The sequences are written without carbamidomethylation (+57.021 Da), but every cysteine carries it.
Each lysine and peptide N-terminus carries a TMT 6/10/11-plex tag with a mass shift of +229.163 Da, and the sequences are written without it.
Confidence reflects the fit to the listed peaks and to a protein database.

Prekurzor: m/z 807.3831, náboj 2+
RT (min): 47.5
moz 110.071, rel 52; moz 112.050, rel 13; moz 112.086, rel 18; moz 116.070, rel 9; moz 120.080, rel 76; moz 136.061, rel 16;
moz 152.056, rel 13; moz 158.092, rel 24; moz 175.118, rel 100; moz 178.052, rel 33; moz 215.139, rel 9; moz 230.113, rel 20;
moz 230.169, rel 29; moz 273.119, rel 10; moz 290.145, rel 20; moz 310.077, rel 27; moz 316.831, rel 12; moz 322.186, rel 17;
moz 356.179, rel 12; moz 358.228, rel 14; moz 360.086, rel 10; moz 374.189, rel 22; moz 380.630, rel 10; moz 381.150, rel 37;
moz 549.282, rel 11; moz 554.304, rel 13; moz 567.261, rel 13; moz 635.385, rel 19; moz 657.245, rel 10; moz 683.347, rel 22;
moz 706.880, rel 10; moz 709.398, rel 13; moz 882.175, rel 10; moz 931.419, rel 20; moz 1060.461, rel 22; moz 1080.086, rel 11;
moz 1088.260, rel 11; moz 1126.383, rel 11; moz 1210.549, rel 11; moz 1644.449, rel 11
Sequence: QAEEEDEHLER
Assignment confidence: 90%
Modifications: only the fixed ones
Formula: C63[13C]4H105N18[15N]O27
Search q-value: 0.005
Protein match: EH domain-binding protein 1 (EHBP1, Q8NDI1)
Position in protein: 1202-1212
Organism: Homo sapiens
Residues whose order the peaks leave open: A2-D6, H8-E10
Fragment assignments:
moz 110.071, rel 52, annotation immonium H; moz 112.050, rel 13, annotation unknown; moz 112.086, rel 18, annotation immonium R-NH3; moz 116.070, rel 9, annotation unknown; moz 120.080, rel 76, annotation unknown; moz 136.061, rel 16, annotation unknown;
moz 152.056, rel 13, annotation unknown; moz 158.092, rel 24, annotation y1-NH3; moz 175.118, rel 100, annotation y1; moz 178.052, rel 33, annotation unknown; moz 215.139, rel 9, annotation unknown; moz 230.113, rel 20, annotation unknown;
moz 230.169, rel 29, annotation cleaved tag; moz 273.119, rel 10, annotation unknown; moz 290.145, rel 20, annotation unknown; moz 310.077, rel 27, annotation unknown; moz 316.831, rel 12, annotation unknown; moz 322.186, rel 17, annotation unknown;
moz 356.179, rel 12, annotation unknown; moz 358.228, rel 14, annotation b1; moz 360.086, rel 10, annotation unknown; moz 374.189, rel 22, annotation unknown; moz 380.630, rel 10, annotation unknown; moz 381.150, rel 37, annotation unknown;
moz 549.282, rel 11, annotation unknown; moz 554.304, rel 13, annotation y4; moz 567.261, rel 13, annotation unknown; moz 635.385, rel 19, annotation unknown; moz 657.245, rel 10, annotation unknown; moz 683.347, rel 22, annotation y5;
moz 706.880, rel 10, annotation unknown; moz 709.398, rel 13, annotation unknown; moz 882.175, rel 10, annotation unknown; moz 931.419, rel 20, annotation b6; moz 1060.461, rel 22, annotation b7; moz 1080.086, rel 11, annotation unknown;
moz 1088.260, rel 11, annotation unknown; moz 1126.383, rel 11, annotation unknown; moz 1210.549, rel 11, annotation unknown; moz 1644.449, rel 11, annotation unknown

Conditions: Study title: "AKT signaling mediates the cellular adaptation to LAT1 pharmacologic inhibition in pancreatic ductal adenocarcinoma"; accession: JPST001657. The material is from Homo sapiens. Sample details: strain: MIA PaCa-2; material: cells. Digestion protease: trypsin. Recorded on Q Exactive.